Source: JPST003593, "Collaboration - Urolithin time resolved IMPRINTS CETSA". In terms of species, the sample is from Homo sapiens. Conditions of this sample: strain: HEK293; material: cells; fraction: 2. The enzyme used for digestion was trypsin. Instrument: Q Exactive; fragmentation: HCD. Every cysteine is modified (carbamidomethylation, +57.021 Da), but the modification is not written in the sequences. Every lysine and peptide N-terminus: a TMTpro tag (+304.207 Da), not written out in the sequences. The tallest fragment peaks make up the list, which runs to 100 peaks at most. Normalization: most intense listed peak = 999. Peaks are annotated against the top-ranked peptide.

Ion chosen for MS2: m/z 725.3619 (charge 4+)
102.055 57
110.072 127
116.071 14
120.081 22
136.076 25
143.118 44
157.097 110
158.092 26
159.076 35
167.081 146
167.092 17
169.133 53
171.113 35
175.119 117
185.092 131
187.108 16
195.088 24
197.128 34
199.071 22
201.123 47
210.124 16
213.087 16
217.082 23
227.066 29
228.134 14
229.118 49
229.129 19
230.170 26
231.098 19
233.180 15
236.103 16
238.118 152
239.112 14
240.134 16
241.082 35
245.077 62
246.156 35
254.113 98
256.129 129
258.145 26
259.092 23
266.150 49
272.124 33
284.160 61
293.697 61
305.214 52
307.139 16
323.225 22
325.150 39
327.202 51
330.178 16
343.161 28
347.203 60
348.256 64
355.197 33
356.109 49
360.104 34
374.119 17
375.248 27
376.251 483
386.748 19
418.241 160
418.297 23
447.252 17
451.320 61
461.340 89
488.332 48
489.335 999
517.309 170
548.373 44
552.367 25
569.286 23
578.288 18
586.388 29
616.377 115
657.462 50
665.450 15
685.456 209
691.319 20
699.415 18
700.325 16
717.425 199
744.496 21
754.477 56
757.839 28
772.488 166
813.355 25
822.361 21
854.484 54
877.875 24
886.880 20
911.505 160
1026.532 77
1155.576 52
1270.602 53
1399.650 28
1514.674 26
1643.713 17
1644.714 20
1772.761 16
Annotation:
y1 175.119
y2 246.156
y3 347.203
y4 418.241
y5 517.309
y6 616.377
y7 717.425
y8 854.484
y9 911.505
y10 1026.532
y11 1155.576
y11^2 578.288
y12 1270.602
y13 1399.650
y13^2 700.325
y14 1514.674
y14^2 757.839
y15 1643.713
y15^2 822.361
y16 1772.761
y16^2 886.880
b1 376.251
b2 489.335
b3 586.388
b4 685.456
b5 772.488
y1-NH3 158.092
y2-NH3 229.129
y3-NH3 330.178
y7-H2O 699.415
y9-H2O^2 447.252
y11-H2O^2 569.286
y13-H2O^2 691.319
y15-H2O^2 813.355
y16-H2O^2 877.875
b5-H2O 754.477
a1 348.256
a2 461.340
a4 657.462
a5 744.496
int(AV-CO) 143.118
int(SP-CO) 157.097
int(SA) 159.076
int(SP-H2O) 167.081
int(GH-CO) 167.092
int(PV-CO) 169.133
int(AV) 171.113
int(SP) 185.092
int(VS) 187.108
int(GH) 195.088
int(PV) 197.128
int(TV) 201.123
int(ED-CO) 217.082
int(ED-H2O) 227.066
int(VE) 229.118
int(EE-CO) 231.098
int(PSA-H2O) 238.118
int(HT) 239.112
int(SAV-H2O) 240.134
int(EE-H2O) 241.082
int(ED) 245.077
int(SPS-H2O) 254.113
int(PSA) 256.129
int(SAV) 258.145
int(EE) 259.092
int(PVS-H2O) 266.150
int(SPS) 272.124
int(PVS) 284.160
int(SPSA) 343.161
int(PSAV) 355.197
int(EED-H2O) 356.109
int(DED) 360.104
int(EED) 374.119
imm(E) 102.055
imm(H) 110.072
intact tag 305.214
y15+i 1644.714
Peptide call: AIPVSPSAVEEDEDEDGHTVVATAR
Estimated confidence: almost certain
Modifications: only the fixed ones
Error: -1.0 ppm
Explained intensity: 90%
Bond coverage: 21 of 24
Source protein: Tight junction protein 1 (TJP1, Q07157)
Location: 1613-1637
Neutral mass: 2897.418 Da
Order not fixed by the main ion series: P6-V9